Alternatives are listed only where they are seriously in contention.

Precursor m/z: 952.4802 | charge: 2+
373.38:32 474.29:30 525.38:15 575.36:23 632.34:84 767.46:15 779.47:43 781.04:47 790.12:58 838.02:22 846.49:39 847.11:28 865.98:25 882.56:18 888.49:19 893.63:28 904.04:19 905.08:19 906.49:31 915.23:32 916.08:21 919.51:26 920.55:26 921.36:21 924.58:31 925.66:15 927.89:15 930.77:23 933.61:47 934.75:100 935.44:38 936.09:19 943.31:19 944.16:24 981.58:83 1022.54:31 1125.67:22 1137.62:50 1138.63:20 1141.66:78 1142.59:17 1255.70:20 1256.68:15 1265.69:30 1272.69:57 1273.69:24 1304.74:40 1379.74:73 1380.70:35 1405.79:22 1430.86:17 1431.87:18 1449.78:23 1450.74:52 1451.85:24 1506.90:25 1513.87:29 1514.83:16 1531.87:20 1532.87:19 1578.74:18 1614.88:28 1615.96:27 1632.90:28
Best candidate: VLIQANQDENFGTTTPR
Reliability: confident
Alternatives: none
Chemical formula: C81H130N24O29
Explained intensity: 52%
Cleavages seen: 14 of 16
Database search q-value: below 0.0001
Protein: Nuclear pore complex protein Nup107 (Nup107, P52590)
Residues: 32-48
Residues whose order the peaks leave open: V1-L2, P16-R17
Explained peaks:
y3: 373.38
y4: 474.29
b5: 525.38
y5: 575.36
y6: 632.34
b7: 767.46
y7: 779.47
y14++: 790.12
y15++: 846.49
b8: 882.56
y8: 893.63
y9: 1022.54
b10: 1125.67
y10: 1137.62
y10 isotope: 1138.63
b11-NH3: 1255.70
b11-NH3 isotope: 1256.68
y11: 1265.69
b11: 1272.69
b11 isotope: 1273.69
y12: 1379.74
y12 isotope: 1380.70
b13: 1430.86
b13 isotope: 1431.87
y13: 1450.74
y13 isotope: 1451.85
b14-H2O: 1513.87
b14: 1531.87
b14 isotope: 1532.87
y14: 1578.74
b15-H2O: 1614.88
b15-H2O isotope: 1615.96
b15: 1632.90

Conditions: In terms of species, the sample is from Rattus norvegicus. Conditions of this sample: material: neonatal rat cardiomyocytes, membrane protein fraction. Protease for the digest: trypsin. The experiment used Orbitrap Fusion Lumos as its mass spectrometer. Fragment masses are of low resolution, good to about 0.5 m/z.